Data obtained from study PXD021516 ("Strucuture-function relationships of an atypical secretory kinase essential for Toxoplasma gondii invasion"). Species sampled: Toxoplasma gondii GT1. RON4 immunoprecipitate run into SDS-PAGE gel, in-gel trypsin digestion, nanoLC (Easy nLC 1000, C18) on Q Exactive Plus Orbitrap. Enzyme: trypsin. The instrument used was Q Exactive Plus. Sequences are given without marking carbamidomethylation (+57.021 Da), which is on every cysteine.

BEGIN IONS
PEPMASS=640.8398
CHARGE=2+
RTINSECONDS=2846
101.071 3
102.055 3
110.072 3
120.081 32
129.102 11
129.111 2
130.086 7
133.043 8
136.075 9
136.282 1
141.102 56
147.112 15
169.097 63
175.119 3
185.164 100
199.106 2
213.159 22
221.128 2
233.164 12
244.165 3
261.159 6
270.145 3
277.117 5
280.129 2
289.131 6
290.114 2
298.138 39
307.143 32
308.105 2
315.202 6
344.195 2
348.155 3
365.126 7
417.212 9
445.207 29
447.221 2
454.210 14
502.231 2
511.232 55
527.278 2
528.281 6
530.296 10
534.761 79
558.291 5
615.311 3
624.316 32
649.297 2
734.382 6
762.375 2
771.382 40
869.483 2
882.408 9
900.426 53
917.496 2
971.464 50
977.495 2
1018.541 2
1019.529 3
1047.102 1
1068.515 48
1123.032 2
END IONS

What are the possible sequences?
{"VIPAEFIGFCK": "very strong"}

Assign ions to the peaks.
102.06 = immonium E, 120.08 = immonium F, 129.10 = y1-H2O, 130.09 = y1-NH3, 133.04 = immonium C(cam), 141.10 = int. PA-CO, 147.11 = y1, 169.10 = int. PA, 185.16 = a2, 213.16 = b2, 233.16 = int. FI-CO, 261.16 = int. FI, 277.12 = int. EF, 280.13 = int. PAE-H2O, 289.13 = y2-H2O, 290.11 = y2-NH3, 298.14 = int. PAE, 307.14 = y2, 308.11 = int. FC, 348.16 = int. AEF, 365.13 = int. GFC, 445.21 = int. PAEF, 447.22 = int. EFIG, 454.21 = y3, 511.23 = y4, 534.76 = y9++, 558.29 = int. PAEFI, 615.31 = int. PAEFIG, 624.32 = y5, 771.38 = y6, 882.41 = y7-H2O, 900.43 = y7, 971.46 = y8, 1068.52 = y9

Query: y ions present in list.
y1, y2, y3, y4, y5, y6, y7, y8 and y9.

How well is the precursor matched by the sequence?
The theoretical m/z is 640.8390, which gives an error of +1.2 ppm.

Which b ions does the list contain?
b2.

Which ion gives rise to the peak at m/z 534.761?
m/z 534.761 is assigned as y9++, that is, the last 9 residues (PAEFIGFCK), charge 2+.